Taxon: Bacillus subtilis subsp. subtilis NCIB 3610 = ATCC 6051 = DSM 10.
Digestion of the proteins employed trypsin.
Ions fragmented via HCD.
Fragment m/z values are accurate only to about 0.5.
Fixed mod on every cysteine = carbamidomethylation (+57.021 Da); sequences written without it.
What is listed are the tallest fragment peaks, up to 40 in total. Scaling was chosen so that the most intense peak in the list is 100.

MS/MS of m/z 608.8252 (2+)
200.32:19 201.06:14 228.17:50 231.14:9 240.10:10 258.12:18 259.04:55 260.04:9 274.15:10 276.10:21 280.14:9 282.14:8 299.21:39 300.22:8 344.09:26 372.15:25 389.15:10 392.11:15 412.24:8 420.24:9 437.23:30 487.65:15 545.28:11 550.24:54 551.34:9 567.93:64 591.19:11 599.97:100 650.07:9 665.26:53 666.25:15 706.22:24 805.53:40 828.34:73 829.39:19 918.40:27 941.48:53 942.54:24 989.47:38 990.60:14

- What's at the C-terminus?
  Lysine, K.

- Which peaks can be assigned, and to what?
  599.97 → precursor-H2O++
828.34 → b8
259.04 → y2-NH3
941.48 → b9
228.17 → b2
805.53 → y7
299.21 → b3
989.47 → y9
918.40 → y8
372.15 → y3-NH3
706.22 → y6
942.54 → b9 M+1
276.10 → y2
829.39 → b8 M+1
258.12 → y2-H2O
990.60 → y9 M+1
389.15 → y3
282.14 → b3-NH3
412.24 → b4

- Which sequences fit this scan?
  NLALVSDDIEK
Estimated confidence: confident, 99%

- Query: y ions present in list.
  y2, y3, y6, y7, y8 and y9.

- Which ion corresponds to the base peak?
  The peak at m/z 599.97 is precursor-H2O++: the whole peptide after loss of water.

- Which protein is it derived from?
  Response regulator aspartate phosphatase A (rapA, Q00828), residues 130 to 140.

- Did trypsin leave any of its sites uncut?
  No site was missed.